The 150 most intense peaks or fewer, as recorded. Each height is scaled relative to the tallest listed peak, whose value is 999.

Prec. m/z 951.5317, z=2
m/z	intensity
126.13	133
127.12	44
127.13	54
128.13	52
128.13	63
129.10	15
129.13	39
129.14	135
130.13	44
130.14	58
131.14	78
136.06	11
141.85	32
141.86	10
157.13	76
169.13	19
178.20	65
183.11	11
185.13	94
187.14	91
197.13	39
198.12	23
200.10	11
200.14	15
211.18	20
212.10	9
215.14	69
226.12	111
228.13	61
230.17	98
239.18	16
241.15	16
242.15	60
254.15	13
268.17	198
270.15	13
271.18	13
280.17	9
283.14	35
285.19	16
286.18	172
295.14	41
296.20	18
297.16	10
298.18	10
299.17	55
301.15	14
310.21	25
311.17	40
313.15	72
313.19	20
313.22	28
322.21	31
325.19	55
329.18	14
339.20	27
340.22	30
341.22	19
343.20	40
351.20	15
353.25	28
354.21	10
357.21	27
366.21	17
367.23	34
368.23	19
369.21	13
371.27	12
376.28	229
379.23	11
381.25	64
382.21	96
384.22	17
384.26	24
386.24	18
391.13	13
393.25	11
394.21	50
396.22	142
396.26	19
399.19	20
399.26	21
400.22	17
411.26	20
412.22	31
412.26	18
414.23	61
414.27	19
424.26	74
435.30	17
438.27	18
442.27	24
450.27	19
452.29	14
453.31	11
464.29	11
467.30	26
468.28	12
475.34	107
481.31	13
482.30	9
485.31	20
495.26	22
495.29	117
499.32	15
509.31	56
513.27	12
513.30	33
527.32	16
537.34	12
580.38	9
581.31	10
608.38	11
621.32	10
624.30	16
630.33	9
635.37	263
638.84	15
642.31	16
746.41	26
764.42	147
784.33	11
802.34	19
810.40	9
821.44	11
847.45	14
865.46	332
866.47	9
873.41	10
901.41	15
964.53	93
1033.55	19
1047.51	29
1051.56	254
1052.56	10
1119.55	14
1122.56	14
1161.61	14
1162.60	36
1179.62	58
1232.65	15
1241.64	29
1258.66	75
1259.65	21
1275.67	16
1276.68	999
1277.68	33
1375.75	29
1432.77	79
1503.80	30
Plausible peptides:
  AITIAGVPQSVTEC[Carbamidomethyl]VK[TMT6plex]: 0.99
Modified residues: carbamidomethylation on C14 and a TMT 6/10/11-plex tag on K16
Chemical formula: C80[13C]4H145N20[15N]O26S
Monoisotopic mass: 1901.0495 Da
Bonds covered: 14 of 15
Protein: Poly(rC)-binding protein 1 (Pcbp1, P60335)
Position in protein: 145-160
Protein's organism: Mus musculus
Marked peaks: 376.28 is y1, 475.34 is y2, 635.37 is y3, 764.42 is y4, 865.46 is y5, 964.53 is y6, 1051.56 is y7, 1179.62 is y8, 1276.68 is y9, 638.84 is y9++, 1375.75 is y10, 1432.77 is y11, 1503.80 is y12, 185.13 is b2, 286.18 is b3, 399.26 is b4, 527.32 is b6, 746.41 is y4-H2O, 847.45 is y5-H2O, 1033.55 is y7-H2O, 1161.61 is y8-H2O, 1162.60 is y8-NH3, 581.31 is y8-H2O++, 1258.66 is y9-H2O, 630.33 is y9-NH3++, 268.17 is b3-H2O, 381.25 is b4-H2O, 452.29 is b5-H2O, 509.31 is b6-H2O, 608.38 is b7-H2O, 157.13 is a2, 371.27 is a4, 499.32 is a6, 169.13 is internal VP-CO, 187.14 is internal IT-CO, 197.13 is internal VP, 198.12 is internal PQ-CO, 215.14 is internal IT, 226.12 is internal PQ, 228.13 is internal AGV, 242.15 is internal IAG, 254.15 is internal GVP, 295.14 is internal PQS-H2O, 313.15 is internal PQS, 325.19 is internal VPQ, 341.22 is internal IAGV, 343.20 is internal TIAG, 382.21 is internal GVPQ, 391.13 is internal TEC[Carbamidomethyl], 412.22 is internal VPQS, 513.27 is internal PQSVT, 642.31 is internal PQSVTE, 230.17 is tag ion, 126.13 is reporter, 127.12 is reporter, 127.13 is reporter, 128.13 is reporter, 128.13 is reporter, 129.13 is reporter, 129.14 is reporter, 130.13 is reporter, 130.14 is reporter, 131.14 is reporter, 866.47 is y5 13C, 1052.56 is y7 13C, 1277.68 is y9 13C

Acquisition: This one is from Mus musculus. Experimental condition: run type: fraction series; material: liver; genotype: Hlcs floxed; time: 24 h fasted; tmt mix: eGFP-injected control and iCre-injected Hlcs liver knockout; fraction: 13. Digested with trypsin. Fragmentation by HCD; spectra measured on Orbitrap Fusion Lumos.